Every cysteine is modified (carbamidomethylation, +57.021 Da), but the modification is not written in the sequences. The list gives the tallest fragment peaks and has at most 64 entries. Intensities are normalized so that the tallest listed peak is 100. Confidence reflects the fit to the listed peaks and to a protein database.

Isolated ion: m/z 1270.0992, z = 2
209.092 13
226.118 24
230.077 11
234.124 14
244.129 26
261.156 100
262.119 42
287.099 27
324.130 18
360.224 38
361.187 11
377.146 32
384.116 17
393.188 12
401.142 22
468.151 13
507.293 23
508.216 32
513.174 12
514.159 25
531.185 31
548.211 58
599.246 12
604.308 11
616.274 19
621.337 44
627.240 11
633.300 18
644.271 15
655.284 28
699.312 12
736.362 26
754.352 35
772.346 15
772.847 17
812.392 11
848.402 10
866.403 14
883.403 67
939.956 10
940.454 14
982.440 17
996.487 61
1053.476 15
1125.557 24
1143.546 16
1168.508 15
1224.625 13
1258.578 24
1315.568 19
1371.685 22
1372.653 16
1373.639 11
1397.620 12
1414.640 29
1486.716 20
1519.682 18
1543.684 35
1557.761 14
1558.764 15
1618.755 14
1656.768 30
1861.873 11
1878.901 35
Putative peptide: FNNGDIPSHADFVEIFDNFVNK, firm
Share of listed intensity explained: 70% | Bond coverage: 15 of 21 | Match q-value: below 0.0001 | Source protein: Putative tail fiber protein gp53-like C-terminal domain-containing protein (Fjoh_2057, A5FI81) | Position in protein: 12-33 | Species: Flavobacterium johnsoniae | Observed mass: 2538.184 Da | Order not fixed by the main ion series: F1-N2, N3-D5, P7-H9, N21-K22
Ion assignments: int(DN) at 230.077; a2 at 234.124; y2-NH3 at 244.129; y2 at 261.156; b2 at 262.119; int(NGD) at 287.099; int(HAD) at 324.130; y3 at 360.224; int(NFV) at 361.187; int(FDN) at 377.146; int(PSHA) at 393.188; int(NNGD) at 401.142; y4 at 507.293; int(PSHAD) at 508.216; b5-NH3 at 531.185; b5 at 548.211; y5-NH3 at 604.308; y5 at 621.337; b6-NH3 at 644.271; int(PSHADF) at 655.284; b13-NH3++ at 699.312; y6 at 736.362; b14++ at 772.346; b14++ M+1 at 772.847; y7-NH3 at 866.403; y16++ at 939.956; y16++ M+1 at 940.454; b9 at 982.440; b10 at 1053.476; y9 at 1125.557; b11 at 1168.508; y10 at 1224.625; b12 at 1315.568; y11 at 1371.685; b13-NH3 at 1397.620; b13 at 1414.640; y12 at 1486.716; b14 at 1543.684; y13 at 1557.761; y13 M+1 at 1558.764; b15 at 1656.768; y16-NH3 at 1861.873; y16 at 1878.901

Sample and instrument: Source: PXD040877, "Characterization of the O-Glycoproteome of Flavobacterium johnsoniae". Sample organism: Flavobacterium johnsoniae UW101. Recorded for this sample: strain: UW101; extract: SDS-PAGE gel bands, trypsin digest. The digestion used trypsin. Mass spectrometer used: Orbitrap Fusion Lumos.